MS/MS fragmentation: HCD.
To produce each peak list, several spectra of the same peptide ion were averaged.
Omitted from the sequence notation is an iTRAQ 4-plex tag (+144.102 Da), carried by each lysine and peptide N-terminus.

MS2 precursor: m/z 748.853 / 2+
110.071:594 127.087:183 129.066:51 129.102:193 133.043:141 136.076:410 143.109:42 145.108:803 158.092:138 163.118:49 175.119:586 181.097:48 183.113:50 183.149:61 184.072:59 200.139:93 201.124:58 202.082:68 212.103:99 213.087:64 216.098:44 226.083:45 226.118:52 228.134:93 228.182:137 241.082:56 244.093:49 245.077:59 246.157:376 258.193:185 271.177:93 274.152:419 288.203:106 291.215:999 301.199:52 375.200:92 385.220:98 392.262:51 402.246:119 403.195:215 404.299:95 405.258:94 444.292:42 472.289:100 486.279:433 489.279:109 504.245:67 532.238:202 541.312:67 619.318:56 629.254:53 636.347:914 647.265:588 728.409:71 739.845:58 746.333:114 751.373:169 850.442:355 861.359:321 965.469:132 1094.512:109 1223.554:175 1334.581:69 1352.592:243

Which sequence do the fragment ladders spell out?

The precursor ion at m/z 748.853 carries charge 2+, so its neutral mass is 1495.691 Da.

y ions: C-terminus first, starting mass water plus a proton (19.018):
y1 175.119: +156.101 = R
y2 288.203: +113.084 = L/I
y3 402.246: +114.043 = N
y4 489.279: +87.033 = S
y5 636.347: +147.068 = F
y6 751.373: +115.026 = D
y7 850.442: +99.069 = V
y8 965.469: +115.027 = D
y9 1094.512: +129.043 = E
y10 1223.554: +129.042 = E
Subtract the last y ion from the whole peptide (MH+): 273.14 = E with the terminal +144.10

With a proton (1.007) as the starting point, the b ladder from the N-terminus reads:
b1 274.152: +273.145 = E with the terminal +144.10
b2 403.195: +129.043 = E
b3 532.238: +129.043 = E
b4 647.265: +115.027 = D
b5 746.333: +99.068 = V
b6 861.359: +115.026 = D

The peptide EEEDVDFSNLR is the match, with a theoretical mass of 1495.691 Da. The masses do not tell L from I, so that choice is not read from the ladders.

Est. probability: 99%
Annotation: tag ion at 145.108, y1-NH3 at 158.092, y1 at 175.119, SN-H2O internal at 184.072, NL-CO internal at 200.139, SN internal at 202.082, NL internal at 228.134, ED internal at 245.077, a1 at 246.157, y2-NH3 at 271.177, b1 at 274.152, y2 at 288.203, a2 at 375.200, y3-NH3 at 385.220, y3 at 402.246, b2 at 403.195, y4 at 489.279, a3 at 504.245, b3 at 532.238, y5-NH3 at 619.318, b4-H2O at 629.254, y5 at 636.347, b4 at 647.265, p-H2O²⁺ at 739.845, b5 at 746.333, y6 at 751.373, y7 at 850.442, b6 at 861.359, y8 at 965.469, y9 at 1094.512, y10 at 1223.554